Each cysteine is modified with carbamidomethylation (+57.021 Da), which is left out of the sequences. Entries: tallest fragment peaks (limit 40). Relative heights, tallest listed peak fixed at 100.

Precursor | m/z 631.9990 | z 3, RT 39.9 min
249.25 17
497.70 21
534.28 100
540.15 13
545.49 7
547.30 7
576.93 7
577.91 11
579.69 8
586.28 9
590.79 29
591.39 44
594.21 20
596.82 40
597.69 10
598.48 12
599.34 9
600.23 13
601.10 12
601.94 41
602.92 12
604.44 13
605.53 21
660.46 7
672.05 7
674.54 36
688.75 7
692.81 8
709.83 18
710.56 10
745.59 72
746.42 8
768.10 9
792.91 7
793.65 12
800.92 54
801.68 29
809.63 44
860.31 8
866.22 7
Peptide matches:
1. YIQAACKTGQIKEVER	99%
Calculated monoisotopic mass: 1892.9778 Da
Precursor error: -1.4 ppm
Explained intensity: 34%
Bond coverage: 8 of 15
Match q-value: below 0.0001
Organism: Bos taurus
Observed mass: 1892.975 Da
Peak identities:
m/z 249.25: a2
m/z 497.70: b9^2 or y13^3
m/z 540.15: y14^3
m/z 547.30: b5
m/z 577.91: y15^3
m/z 594.21: y10^2
m/z 660.46: y5
m/z 674.54: y11^2
m/z 709.83: y12^2
m/z 745.59: y13^2
m/z 809.63: y14^2
m/z 860.31: b15^2
m/z 866.22: y15^2

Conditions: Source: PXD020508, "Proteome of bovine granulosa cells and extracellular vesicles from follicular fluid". This sample is of Bos taurus origin. Sample details: material: follicular fluid extracellular vesicles; setting: small antral follicles 3-6 mm; extract: SDS-PAGE 10 bands, in-gel trypsin digest. Digestion was done with trypsin. These spectra were measured on LTQ Orbitrap Velos. The fragment scans are low resolution (about ±0.5 m/z).